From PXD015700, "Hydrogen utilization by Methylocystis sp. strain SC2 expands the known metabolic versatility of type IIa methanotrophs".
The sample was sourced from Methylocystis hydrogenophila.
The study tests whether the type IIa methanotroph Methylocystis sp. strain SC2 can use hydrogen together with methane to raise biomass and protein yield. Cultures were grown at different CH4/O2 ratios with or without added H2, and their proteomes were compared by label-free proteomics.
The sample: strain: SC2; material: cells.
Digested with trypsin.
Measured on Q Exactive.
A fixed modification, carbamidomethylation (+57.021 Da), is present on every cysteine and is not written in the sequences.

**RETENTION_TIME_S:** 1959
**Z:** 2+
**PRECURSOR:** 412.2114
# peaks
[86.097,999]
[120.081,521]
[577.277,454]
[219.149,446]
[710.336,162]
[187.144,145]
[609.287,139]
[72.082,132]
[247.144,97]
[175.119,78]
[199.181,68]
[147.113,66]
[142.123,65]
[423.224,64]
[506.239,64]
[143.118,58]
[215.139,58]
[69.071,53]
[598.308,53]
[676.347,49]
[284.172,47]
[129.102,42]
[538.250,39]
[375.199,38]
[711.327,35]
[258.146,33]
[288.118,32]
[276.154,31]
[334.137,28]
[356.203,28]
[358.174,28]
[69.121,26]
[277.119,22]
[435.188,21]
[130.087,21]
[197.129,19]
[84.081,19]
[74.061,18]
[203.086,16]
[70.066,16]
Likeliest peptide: FVAMAER (prob. 90%)
Modifications: none | Matched intensity: 44% | Bond coverage: 5 of 6 | Observed mass: 822.408 Da | Order taken from the database: A5-E6
Peaks accounted for: 175.119 is y1 +R, 375.199 is y3 +AE, 506.239 is y4 +M, 577.277 is y5 +A, 676.347 is y6 +V, 247.144 is b2 +FV, 358.174 is y3-NH3, 219.149 is a2, 203.086 is int(AM), 72.082 is imm. V, 120.081 is imm. F
Likely co-fragmented peptide: ITADFEK/2 at m/z 412.21, with 147.113 is y1, 215.139 is b2, 276.154 is y2, 423.224 is y3, 538.250 is y4, 609.287 is y5, 710.336 is y6